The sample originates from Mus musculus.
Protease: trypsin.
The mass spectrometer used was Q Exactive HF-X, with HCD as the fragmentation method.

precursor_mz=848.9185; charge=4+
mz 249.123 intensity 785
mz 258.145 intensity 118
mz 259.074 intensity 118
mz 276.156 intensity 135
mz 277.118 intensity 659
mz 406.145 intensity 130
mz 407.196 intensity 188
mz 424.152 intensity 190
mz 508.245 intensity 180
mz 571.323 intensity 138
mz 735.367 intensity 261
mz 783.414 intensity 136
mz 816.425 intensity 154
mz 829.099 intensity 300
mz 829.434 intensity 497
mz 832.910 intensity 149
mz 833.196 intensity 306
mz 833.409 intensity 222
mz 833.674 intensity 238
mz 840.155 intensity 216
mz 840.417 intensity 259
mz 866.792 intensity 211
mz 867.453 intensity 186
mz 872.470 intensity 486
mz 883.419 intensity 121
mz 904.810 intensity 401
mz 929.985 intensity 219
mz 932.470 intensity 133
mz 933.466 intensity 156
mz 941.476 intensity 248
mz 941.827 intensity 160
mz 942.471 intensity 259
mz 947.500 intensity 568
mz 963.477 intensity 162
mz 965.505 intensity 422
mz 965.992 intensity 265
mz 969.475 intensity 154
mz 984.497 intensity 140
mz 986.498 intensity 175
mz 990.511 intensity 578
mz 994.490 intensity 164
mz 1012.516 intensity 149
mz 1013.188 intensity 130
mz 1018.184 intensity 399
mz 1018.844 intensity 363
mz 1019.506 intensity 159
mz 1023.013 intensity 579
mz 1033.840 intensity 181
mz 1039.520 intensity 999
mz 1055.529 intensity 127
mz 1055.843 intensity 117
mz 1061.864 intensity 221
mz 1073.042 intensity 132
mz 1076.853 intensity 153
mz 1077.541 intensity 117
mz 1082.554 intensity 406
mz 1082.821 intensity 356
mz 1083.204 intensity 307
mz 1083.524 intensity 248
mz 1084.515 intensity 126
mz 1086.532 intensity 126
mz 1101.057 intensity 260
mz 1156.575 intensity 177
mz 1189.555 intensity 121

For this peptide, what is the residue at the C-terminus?
Lysine (K)

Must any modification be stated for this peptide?
Yes. Reportable: oxidation on M3.

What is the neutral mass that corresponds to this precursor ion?
Neutral mass: 3391.645 Da; formula: (m/z − 1.00728) × 4.

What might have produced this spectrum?
FEM[+15.9949]EQNLRQGVDADINGLRQVLDNLTMEK
Estimated confidence: secure

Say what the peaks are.
mz,ion
249.123,a2
258.145,y2-H2O
276.156,y2
277.118,b2
406.145,b3-H2O
407.196,y3
424.152,b3
508.245,y4
735.367,y6
829.099,y22(3+)
829.434,y22(3+) M+1
866.792,y23(3+)
872.470,y15(2+)
904.810,y24(3+)
929.985,y16(2+)
947.500,y25(3+)
963.477,y8
965.505,y17(2+)
990.511,y26(3+)
1023.013,y18(2+)
1039.520,y27(3+)
1101.057,y20(2+)
1156.575,y21-NH3(2+)

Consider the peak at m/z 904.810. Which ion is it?
Ion y24(3+) is the peak at m/z 904.810: the last 24 residues (NLRQGVDADINGLRQVLDNLTMEK), charge 3+.

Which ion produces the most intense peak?
At m/z 1039.520: y27(3+), corresponding to the last 27 residues (MEQNLRQGVDADINGLRQVLDNLTMEK), charge 3+.

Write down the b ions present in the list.
b2 and b3.